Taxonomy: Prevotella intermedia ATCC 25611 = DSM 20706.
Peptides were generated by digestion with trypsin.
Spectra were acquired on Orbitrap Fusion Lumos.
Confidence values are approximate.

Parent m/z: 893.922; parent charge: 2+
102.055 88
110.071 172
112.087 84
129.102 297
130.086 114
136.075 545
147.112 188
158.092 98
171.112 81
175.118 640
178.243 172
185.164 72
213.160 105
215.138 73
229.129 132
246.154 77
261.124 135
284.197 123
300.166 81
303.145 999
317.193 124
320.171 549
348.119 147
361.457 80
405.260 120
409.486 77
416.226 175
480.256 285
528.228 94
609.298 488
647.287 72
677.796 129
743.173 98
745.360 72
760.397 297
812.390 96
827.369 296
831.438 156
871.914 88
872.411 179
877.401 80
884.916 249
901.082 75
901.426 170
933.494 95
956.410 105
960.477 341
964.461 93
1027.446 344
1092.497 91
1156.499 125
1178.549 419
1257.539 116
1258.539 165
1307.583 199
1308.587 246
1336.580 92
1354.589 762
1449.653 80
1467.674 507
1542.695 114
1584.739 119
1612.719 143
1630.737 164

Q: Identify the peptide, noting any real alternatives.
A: YRLPTEAEW[Dioxidation]EYAAR
Posterior probability: 0.90

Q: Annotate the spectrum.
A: 303.145 -> b2-NH3, 1354.589 -> y11, 175.118 -> y1, 320.171 -> b2, 136.075 -> imm(Y), 1467.674 -> y12, 609.298 -> y5, 1178.549 -> b9, 1027.446 -> y8, 960.477 -> b8, 760.397 -> b6, 827.369 -> y6, 480.256 -> y4, 884.916 -> precursor-H2O++, 1308.587 -> b10 isotope, 1307.583 -> b10, 1258.539 -> y10 isotope, 831.438 -> b7, 348.119 -> internal EW[Dioxidation], 1612.719 -> b13, 229.129 -> y2-NH3, 677.796 -> y11++, 1156.499 -> y9, 317.193 -> y3, 405.260 -> a3, 1584.739 -> a13, 1257.539 -> y10, 956.410 -> y7, 158.092 -> y1-NH3, 812.390 -> y13++, 528.228 -> internal PTEAE, 1336.580 -> y11-H2O, 102.055 -> imm(E), 112.087 -> imm(R-NH3), 300.166 -> y3-NH3, 1449.653 -> y12-H2O, 246.154 -> y2

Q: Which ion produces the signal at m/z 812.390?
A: The peak at m/z 812.390 is the ion y13++, which here means the last 13 residues (RLPTEAEWEYAAR), charge 2+.

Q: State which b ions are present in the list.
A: b2, b6, b7, b8, b9, b10 and b13.

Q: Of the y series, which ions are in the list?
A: y1, y2, y3, y4, y5, y6, y7, y8, y9, y10, y11, y12 and y13.